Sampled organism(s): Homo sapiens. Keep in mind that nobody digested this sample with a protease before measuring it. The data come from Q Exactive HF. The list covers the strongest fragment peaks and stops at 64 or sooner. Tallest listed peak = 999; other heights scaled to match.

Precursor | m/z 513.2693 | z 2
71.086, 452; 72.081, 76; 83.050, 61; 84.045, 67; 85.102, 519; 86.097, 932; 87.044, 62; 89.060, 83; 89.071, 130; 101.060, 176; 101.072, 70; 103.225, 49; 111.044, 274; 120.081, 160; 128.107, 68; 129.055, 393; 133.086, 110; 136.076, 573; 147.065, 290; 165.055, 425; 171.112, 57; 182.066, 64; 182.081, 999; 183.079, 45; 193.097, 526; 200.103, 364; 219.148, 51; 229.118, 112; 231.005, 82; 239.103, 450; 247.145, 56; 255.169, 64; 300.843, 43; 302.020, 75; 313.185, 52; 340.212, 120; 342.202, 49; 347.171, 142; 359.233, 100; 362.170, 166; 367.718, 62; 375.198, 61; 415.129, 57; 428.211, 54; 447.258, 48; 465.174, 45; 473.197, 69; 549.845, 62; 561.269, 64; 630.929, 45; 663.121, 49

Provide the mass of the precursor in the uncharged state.
Taking the proton mass 1.00728 off the m/z and then multiplying by 2 gives 1024.524 Da.

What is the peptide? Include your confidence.
AQFVDLLGY [99%]

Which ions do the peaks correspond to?
y1 182.081
y2 239.103
b2 200.103
b3 347.171
b5 561.269
y4-H2O 447.258
b2-NH3 183.079
int. LG 171.112
int. FV-CO 219.148
int. DL 229.118
int. FV 247.145
int. DLL 342.202
int. FVD 362.170
Imm-V 72.081
Imm-Q-NH3 84.045
Imm-L/I 86.097
Imm-Q 101.072
Imm-F 120.081
Imm-Y 136.076

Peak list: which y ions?
y1 and y2.

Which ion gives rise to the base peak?
At m/z 182.081: y1, corresponding to the last residue (Y), charge 1+.

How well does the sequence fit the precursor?
The expected m/z is 513.2687, making the error +1.1 ppm.

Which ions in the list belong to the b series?
b2, b3 and b5.